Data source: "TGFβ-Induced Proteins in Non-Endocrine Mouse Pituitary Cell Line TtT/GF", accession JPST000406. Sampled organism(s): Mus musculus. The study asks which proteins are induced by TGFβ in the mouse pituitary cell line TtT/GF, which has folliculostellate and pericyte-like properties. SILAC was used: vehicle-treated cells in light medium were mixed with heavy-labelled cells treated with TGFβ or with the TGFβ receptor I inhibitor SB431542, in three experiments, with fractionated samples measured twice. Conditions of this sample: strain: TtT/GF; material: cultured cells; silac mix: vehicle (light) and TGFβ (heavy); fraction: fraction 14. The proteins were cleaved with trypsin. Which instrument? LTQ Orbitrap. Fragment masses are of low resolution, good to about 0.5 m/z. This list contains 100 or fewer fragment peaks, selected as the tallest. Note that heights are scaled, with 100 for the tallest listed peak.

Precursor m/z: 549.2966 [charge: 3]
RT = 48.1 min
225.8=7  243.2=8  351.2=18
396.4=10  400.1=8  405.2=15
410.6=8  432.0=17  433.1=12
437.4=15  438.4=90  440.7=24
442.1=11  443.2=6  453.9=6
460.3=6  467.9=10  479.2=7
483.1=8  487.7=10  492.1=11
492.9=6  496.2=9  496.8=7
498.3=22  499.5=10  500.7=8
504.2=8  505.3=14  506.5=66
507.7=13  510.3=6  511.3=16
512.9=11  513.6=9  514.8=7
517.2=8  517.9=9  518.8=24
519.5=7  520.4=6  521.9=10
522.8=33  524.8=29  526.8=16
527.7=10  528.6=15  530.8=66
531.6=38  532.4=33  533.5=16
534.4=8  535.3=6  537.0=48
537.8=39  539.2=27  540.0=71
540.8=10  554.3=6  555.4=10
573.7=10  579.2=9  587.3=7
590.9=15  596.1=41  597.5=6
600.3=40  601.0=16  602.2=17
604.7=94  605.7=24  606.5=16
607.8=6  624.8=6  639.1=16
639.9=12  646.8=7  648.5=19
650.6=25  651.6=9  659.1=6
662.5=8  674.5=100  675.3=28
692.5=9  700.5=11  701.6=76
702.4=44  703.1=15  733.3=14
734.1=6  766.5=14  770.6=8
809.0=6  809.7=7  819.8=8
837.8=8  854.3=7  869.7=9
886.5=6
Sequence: TPLHAAAFADNVSGLR[Label:13C(6)] (prob. 0.99)
Precursor error: +0.0 ppm | Explained intensity: 17% | Bonds covered: 6 of 15 | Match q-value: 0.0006
Peak labels: y3 = 351.2, y4 = 438.4, y7 = 766.5, y10^2+ = 528.6, b8^2+ = 405.2, b9^2+ = 440.7, b10^2+ = 498.3, b12^2+ = 604.7, b13^2+ = 648.5